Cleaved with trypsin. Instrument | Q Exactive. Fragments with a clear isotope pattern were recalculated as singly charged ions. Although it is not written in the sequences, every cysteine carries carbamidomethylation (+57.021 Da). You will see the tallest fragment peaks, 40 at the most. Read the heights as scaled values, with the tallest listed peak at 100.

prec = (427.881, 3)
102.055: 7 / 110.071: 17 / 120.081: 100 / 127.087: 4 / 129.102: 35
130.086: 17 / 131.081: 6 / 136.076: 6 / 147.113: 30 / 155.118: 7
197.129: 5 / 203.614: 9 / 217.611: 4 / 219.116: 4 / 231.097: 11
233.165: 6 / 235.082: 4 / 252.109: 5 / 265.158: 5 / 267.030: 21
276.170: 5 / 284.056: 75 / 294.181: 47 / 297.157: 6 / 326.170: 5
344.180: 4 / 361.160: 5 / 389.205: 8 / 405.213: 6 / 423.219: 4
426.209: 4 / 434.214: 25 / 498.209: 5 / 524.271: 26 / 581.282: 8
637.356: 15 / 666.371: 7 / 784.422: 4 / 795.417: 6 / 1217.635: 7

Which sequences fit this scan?
M[+15.9949]VNHFITEFK (prob. 99%)

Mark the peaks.
immonium E at 102.055; immonium H at 110.071; immonium F at 120.081; y1-H2O at 129.102; y1-NH3 at 130.086; y1 at 147.113; a2 at 219.116; int TE at 231.097; int NH at 252.109; y2-H2O at 276.170; y2 at 294.181; b3-CH4SO at 297.157; int ITE-H2O at 326.170; int ITE at 344.180; y3-H2O at 405.213; y3 at 423.219; b4-CH4SO at 434.214; b4 at 498.209; y4 at 524.271; b5-CH4SO at 581.282; y5 at 637.356; y6 at 784.422; b7-CH4SO at 795.417

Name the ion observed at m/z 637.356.
The m/z 637.356 peak is y5, meaning the last 5 residues (ITEFK), charge 1+.